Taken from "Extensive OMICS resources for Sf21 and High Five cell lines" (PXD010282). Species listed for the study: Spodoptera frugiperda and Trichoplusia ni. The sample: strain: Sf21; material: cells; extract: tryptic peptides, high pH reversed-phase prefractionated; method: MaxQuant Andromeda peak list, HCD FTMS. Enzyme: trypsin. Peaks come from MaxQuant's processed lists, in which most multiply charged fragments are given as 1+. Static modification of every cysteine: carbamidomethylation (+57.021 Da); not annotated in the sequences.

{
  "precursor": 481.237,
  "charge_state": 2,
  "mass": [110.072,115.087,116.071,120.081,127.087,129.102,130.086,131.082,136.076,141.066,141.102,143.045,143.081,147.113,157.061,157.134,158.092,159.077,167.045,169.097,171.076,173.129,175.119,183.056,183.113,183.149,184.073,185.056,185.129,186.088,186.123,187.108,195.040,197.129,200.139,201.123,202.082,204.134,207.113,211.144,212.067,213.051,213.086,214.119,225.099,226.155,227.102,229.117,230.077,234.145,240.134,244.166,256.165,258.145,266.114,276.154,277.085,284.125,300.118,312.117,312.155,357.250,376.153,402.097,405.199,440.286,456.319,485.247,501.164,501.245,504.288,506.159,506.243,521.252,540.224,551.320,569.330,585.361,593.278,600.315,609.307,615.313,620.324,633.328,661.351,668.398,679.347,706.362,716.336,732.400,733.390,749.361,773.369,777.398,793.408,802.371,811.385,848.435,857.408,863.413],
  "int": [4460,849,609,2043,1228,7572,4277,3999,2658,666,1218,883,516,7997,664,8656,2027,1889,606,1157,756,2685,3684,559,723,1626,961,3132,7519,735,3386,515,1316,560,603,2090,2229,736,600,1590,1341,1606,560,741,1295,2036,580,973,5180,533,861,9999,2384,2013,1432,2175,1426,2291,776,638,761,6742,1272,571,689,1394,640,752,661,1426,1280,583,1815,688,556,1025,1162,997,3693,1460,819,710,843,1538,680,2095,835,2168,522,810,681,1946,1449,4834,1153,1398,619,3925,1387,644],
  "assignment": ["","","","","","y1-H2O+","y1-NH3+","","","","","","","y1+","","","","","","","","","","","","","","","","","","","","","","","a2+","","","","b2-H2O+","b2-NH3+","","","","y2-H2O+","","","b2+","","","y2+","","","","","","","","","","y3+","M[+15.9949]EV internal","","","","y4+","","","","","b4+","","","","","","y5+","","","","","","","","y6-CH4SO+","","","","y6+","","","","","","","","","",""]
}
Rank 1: NDM[+15.9949]EVLPK, probability 99%
Modifications: oxidation on M3 | Molecular formula: C40H68N10O15S | Backbone bonds with an ion: 6 of 7 | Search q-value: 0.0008 | Neutral mass: 960.459 Da | Order not fixed by the main ion series: N1-D2